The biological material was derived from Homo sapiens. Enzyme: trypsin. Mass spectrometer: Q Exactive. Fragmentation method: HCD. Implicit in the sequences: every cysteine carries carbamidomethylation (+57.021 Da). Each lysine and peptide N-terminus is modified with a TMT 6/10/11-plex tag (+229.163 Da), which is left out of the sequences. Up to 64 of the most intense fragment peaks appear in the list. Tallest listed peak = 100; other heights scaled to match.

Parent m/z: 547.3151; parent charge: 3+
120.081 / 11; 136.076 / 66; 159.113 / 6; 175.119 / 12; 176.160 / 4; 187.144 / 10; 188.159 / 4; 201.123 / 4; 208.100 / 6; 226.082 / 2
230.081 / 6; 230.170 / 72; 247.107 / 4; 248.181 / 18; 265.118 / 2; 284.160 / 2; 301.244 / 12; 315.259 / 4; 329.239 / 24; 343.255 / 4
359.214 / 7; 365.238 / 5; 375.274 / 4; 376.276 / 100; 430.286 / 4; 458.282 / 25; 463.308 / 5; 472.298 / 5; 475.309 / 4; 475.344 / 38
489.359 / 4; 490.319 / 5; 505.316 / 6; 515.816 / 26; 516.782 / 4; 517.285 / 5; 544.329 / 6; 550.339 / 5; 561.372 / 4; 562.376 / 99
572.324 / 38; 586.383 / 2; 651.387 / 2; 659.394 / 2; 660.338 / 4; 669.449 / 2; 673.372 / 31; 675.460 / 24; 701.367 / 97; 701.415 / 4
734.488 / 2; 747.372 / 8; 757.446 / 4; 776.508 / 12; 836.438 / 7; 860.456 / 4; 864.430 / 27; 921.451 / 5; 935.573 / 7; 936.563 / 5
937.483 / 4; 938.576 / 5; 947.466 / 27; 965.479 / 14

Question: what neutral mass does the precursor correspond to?
1638.923 Da, from (m/z − 1.00728) × 3.

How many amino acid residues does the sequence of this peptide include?
It has 10 residues.

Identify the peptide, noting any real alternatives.
VENEYTISVK (prob. 99%)

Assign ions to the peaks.
376.28 (y1) | 475.34 (y2) | 562.38 (y3) | 675.46 (y4) | 776.51 (y5) | 329.24 (b1) | 458.28 (b2) | 572.32 (b3) | 701.37 (b4) | 864.43 (b5) | 965.48 (b6) | 947.47 (b6-H2O) | 301.24 (a1) | 430.29 (a2) | 544.33 (a3) | 673.37 (a4) | 836.44 (a5) | 937.48 (a6) | 201.12 (IS internal) | 247.11 (YT-H2O internal) | 265.12 (YT internal) | 136.08 (imm Y) | 230.17 (cleaved tag)